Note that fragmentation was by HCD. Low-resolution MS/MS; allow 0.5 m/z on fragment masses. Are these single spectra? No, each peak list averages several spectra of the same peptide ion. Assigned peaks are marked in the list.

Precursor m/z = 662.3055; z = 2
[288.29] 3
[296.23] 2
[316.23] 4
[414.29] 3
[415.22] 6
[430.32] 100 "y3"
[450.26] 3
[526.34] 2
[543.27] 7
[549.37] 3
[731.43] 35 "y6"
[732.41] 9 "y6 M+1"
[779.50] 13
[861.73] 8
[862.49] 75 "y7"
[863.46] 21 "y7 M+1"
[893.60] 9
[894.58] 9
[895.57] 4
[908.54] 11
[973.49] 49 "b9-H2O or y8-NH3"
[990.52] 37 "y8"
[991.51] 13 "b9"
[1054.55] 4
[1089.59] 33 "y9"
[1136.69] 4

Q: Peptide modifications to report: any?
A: No, none to report.

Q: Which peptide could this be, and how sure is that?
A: AYVQMDGEPWK (99%)